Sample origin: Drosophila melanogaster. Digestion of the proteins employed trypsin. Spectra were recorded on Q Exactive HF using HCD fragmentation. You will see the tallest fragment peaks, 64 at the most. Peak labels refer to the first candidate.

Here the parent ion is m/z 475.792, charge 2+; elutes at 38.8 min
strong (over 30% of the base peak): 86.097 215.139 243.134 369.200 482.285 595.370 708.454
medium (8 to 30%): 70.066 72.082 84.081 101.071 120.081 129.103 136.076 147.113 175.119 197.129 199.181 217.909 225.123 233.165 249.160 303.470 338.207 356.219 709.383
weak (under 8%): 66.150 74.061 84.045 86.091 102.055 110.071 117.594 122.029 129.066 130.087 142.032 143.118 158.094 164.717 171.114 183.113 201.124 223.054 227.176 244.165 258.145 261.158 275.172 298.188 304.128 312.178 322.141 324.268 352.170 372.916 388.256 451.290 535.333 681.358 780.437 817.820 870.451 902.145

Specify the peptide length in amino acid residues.
8 residues.

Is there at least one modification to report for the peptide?
None.

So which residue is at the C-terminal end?
That is arginine (R).

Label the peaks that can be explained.
| m/z | ion |
|---|---|
| 84.045 | immonium E-H2O |
| 86.097 | immonium L/I |
| 102.055 | a(1) |
| 110.071 | immonium H |
| 143.118 | int LG-CO |
| 158.094 | y(1)-NH3 |
| 171.114 | int LG |
| 175.119 | y(1) |
| 199.181 | int IL-CO |
| 215.139 | a(2) |
| 225.123 | b(2)-H2O |
| 227.176 | int IL |
| 243.134 | b(2) |
| 298.188 | y(5)^2 |
| 312.178 | y(2) |
| 338.207 | b(3)-H2O |
| 352.170 | y(3)-NH3 |
| 356.219 | b(3) |
| 369.200 | y(3) |
| 451.290 | b(4)-H2O |
| 482.285 | y(4) |
| 595.370 | y(5) |
| 708.454 | y(6) |

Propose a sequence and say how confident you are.
#1 EILLLGHR (99%)

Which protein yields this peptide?
Cytoplasmic phosphatidylinositol transfer protein 1 (rdgBbeta, Q9U9P7), residues 212 to 219.

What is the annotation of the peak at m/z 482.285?
The peak at m/z 482.285 is y(4): the last 4 residues (LGHR), charge 1+.